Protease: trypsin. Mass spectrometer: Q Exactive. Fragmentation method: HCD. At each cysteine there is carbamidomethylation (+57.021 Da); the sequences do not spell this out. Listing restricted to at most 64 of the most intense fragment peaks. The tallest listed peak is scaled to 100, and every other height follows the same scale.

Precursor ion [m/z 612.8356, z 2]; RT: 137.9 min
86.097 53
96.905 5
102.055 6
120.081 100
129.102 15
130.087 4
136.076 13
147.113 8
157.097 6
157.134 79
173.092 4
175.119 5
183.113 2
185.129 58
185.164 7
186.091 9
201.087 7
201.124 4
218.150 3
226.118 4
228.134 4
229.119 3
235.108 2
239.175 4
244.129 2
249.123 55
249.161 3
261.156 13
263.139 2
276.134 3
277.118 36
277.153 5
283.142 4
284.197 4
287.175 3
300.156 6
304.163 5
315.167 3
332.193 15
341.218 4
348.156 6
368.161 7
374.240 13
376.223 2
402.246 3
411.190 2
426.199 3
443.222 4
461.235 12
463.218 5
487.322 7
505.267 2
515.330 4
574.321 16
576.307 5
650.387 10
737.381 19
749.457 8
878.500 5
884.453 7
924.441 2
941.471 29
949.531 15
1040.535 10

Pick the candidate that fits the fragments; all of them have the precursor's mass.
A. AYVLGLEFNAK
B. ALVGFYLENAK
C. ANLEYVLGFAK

It's B: ALVGFYLENAK. b and y ions matched in the spectrum: 4 for A, 12 for B and 3 for C.

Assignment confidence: almost certain, 99%
Assigned peaks:
mz,ion
86.097,L/I immonium
102.055,E immonium
120.081,F immonium
129.102,y1-18
130.087,y1-17
136.076,Y immonium
147.113,y1
157.097,int. VG
157.134,a2
185.129,b2
201.124,y2-17
218.150,y2
249.161,int. YL-28
277.153,int. YL
284.197,b3
304.163,int. VGF
315.167,y3-17
332.193,y3
341.218,b4
368.161,int. GFY
443.222,y4-18
461.235,y4
574.321,y5
737.381,y6
884.453,y7
924.441,y8-17
941.471,y8
1040.535,y9
Further peaks fit a co-eluting peptide: FEAEVYILNK, 2+, precursor 613.33. Ions: y2 261.156, b2 277.118, b3 348.156, y3 374.240, y4 487.322, y5 650.387, y6 749.457, y7 878.500, y8 949.531